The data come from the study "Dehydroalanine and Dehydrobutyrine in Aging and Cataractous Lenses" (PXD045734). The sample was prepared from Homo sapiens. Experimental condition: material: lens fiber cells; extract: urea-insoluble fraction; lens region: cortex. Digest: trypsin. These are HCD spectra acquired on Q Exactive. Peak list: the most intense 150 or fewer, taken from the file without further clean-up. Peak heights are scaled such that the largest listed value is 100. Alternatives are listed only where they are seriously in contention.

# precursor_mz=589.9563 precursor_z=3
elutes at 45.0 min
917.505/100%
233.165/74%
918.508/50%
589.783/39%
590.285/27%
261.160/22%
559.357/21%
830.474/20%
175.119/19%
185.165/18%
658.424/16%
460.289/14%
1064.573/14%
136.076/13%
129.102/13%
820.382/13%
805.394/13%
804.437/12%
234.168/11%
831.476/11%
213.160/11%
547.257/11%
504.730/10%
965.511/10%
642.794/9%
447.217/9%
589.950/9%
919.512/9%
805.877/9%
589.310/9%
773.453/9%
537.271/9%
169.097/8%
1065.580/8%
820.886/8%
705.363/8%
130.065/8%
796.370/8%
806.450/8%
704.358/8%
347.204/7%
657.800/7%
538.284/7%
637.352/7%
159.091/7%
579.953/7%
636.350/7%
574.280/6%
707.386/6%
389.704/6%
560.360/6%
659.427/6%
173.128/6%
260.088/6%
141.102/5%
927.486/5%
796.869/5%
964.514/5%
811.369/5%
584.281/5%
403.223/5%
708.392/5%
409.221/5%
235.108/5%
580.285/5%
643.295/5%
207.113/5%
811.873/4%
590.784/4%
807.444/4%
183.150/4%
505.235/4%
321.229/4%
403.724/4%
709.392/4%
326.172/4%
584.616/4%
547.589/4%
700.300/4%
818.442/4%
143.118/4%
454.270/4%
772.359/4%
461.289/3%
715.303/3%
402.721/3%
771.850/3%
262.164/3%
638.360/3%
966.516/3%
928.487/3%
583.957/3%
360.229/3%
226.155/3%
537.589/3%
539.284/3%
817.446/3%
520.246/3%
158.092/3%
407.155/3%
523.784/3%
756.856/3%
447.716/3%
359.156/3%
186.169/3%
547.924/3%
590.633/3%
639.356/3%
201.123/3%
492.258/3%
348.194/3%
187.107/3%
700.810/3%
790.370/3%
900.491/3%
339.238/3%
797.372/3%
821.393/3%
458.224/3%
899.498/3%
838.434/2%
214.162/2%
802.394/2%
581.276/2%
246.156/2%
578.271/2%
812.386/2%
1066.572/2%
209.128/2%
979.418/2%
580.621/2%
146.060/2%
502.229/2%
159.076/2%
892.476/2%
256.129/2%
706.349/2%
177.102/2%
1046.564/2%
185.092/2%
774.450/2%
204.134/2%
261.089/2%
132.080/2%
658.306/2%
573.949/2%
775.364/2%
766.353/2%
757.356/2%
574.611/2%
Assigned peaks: no ion series assigned
Suggested sequence: no reliable match
Neutral mass: 1766.847 Da